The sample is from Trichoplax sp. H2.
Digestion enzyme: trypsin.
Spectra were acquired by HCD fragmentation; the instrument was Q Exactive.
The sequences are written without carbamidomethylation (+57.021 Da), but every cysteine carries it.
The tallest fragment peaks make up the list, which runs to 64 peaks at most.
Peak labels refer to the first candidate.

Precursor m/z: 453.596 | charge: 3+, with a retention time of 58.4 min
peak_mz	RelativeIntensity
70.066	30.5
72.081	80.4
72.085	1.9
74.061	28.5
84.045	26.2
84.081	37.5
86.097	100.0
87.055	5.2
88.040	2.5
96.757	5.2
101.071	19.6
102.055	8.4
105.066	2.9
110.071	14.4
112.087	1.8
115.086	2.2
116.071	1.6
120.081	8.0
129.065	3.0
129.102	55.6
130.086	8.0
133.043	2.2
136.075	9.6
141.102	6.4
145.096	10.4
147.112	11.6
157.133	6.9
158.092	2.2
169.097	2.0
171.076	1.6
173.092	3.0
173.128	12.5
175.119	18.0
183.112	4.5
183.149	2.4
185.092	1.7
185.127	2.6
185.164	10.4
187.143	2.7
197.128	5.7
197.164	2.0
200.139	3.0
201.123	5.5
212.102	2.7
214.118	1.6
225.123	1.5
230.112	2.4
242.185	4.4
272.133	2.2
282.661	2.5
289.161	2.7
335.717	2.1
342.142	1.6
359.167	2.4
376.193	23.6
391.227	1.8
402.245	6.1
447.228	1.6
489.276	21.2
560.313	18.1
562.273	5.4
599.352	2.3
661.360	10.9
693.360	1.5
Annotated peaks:
immonium V 72.081
immonium T 74.061
immonium Q-NH3 84.045
immonium K-NH3 84.081
immonium L/I 86.097
immonium N 87.055
immonium Q 101.071
immonium R-NH3 112.087
int TA-CO 145.096
int AL-CO 157.133
y1-NH3+ 158.092
int TA 173.092
int VT-CO 173.128
y1+ 175.119
int VT-H2O 183.112
int AL 185.127
int VT 201.123
int QT-H2O 212.102
int QT 230.112
b2+ 242.185
y2-NH3+ 272.133
y2+ 289.161
y3-NH3+ 359.167
y3+ 376.193
b7-H2O++ 391.227
y4+ 489.276
y5+ 560.313
b5+ 599.352
y6+ 661.360
First choice: IKQTQVTALSNR (99%)
Mods: none; Calculated mass: 1357.7678 Da; Bond coverage: 8 of 11